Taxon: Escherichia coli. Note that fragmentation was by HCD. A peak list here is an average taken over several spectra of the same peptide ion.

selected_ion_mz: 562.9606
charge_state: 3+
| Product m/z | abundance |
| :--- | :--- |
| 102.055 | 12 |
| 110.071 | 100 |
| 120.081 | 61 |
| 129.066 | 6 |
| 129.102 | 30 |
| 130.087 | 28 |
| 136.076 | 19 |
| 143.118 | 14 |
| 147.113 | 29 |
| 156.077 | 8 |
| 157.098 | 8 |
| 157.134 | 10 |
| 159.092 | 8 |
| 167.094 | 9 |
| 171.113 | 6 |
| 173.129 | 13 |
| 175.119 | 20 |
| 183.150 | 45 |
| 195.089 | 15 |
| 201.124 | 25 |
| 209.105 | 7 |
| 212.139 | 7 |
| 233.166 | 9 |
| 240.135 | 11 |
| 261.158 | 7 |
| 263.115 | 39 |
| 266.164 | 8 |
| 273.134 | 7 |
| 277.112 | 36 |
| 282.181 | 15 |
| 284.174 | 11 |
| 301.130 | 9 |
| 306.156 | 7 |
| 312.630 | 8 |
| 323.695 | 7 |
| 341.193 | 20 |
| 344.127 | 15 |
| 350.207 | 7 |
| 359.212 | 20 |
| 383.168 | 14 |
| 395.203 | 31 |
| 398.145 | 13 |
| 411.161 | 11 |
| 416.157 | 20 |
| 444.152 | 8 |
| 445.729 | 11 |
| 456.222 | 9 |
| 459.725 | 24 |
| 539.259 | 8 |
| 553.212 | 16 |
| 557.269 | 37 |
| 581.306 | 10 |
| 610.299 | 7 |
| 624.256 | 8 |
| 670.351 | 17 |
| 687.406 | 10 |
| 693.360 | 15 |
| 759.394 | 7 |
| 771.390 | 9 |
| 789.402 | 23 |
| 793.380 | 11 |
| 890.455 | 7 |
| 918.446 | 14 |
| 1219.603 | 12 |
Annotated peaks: imm. E = 102.055; imm. H = 110.071; y(1)-H2O = 129.102; y(1)-NH3 = 130.087; y(1) = 147.113; b(3)-H2O = 240.135; y(2)-H2O = 266.164; internal PIA = 282.181; y(2) = 284.174; y(3) = 341.193; internal TDGH = 411.161; y(4) = 456.222; y(5)-H2O = 539.259; y(5) = 557.269; y(11)^2+ = 610.299; y(6) = 670.351; b(8)-H2O = 771.390; b(8) = 789.402; a(9) = 890.455; b(9) = 918.446; y(11) = 1219.603
Match: GSLPIALDEVITDGHK and a sodium ion in place of a proton (+21.982 Da), position not fixed by the fragments
Confidence: high
Protein match: Bifunctional aldehyde-alcohol dehydrogenase AdhE (adhE, P0A9Q7)
Location: 465-480
Species: Escherichia coli